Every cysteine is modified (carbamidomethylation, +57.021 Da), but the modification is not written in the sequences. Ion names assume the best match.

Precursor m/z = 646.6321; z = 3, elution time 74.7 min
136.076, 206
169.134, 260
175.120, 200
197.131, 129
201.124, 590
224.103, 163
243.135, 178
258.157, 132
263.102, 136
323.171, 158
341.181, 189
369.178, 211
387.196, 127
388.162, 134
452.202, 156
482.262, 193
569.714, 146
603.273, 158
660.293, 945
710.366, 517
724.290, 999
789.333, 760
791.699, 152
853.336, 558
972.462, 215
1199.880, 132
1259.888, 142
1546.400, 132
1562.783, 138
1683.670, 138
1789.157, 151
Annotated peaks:
mz,ion
175.120,y1 +R
724.290,y6
853.336,y7 +E
369.178,b4
482.262,b5 +I
710.366,b7 +EV
972.462,b9 +FD
258.157,y2-CH4SO
387.196,y3-CH4SO
603.273,y5-CH4SO
660.293,y6-CH4SO
789.333,y7-CH4SO
341.181,a4
Proposed peptides:
  N(deam)GPVIEVFDIEGSEEM(ox)R (0.85)
  other (0.15)
Theoretical neutral mass: 1936.8724 Da; From protein: NAD-specific glutamate dehydrogenase (SMACR_01896, A0A8S8ZTD9); Neutral mass: 1936.874 Da; Order not fixed by the main ion series: N1-V4, E6-V7, F8-D9, G12-M16

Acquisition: Organism of origin: Sordaria macrospora. Sample conditions: genotype: wild type; medium: SWG medium. The digestion used trypsin. These are HCD spectra acquired on Q Exactive HF.